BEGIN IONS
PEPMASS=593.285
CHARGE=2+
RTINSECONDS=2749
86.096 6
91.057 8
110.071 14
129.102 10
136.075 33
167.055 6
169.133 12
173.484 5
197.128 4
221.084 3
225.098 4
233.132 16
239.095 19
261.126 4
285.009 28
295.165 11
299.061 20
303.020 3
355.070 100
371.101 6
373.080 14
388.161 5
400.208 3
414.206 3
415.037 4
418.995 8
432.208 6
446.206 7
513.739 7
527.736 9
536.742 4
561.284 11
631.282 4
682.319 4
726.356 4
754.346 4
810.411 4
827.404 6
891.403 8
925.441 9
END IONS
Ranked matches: {"M[Oxidation]LDKYSHYL": "firm, 99%"}
Chemical formula: C54H80N12O16S
Calculated monoisotopic mass: 1184.5536 Da
Intensity explained: 35%
Species: Homo sapiens
Precursor neutral mass: 1184.555 Da
Order taken from the database: M1-L2, Y5-S6
Peaks accounted for:
86.096  Imm-L/I
110.071  Imm-H
136.075  Imm-Y
197.128  b2-CH4SO
233.132  a2
261.126  b2
295.165  y2
388.161  YSH internal
446.206  b7++
527.736  b8++
561.284  p-CH4SO++
682.319  y5
754.346  b6
810.411  y6
827.404  b7-CH4SO
891.403  b7
925.441  y7

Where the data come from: The specimen is from Homo sapiens. Recorded for this sample: run type: fraction series; strain: SK-N-MC expressing HLA-A*02:01; material: cells; health: Ewing sarcoma; treatment: interferon gamma; dose: 100 IU/mL; time: 24 h; extract: HLA class I peptides (bb7.2 immunoprecipitation); fraction: 10. Was there a digestion step? No, the peptides were measured without protease treatment. The mass spectrometer used was Orbitrap Fusion, with HCD as the fragmentation method.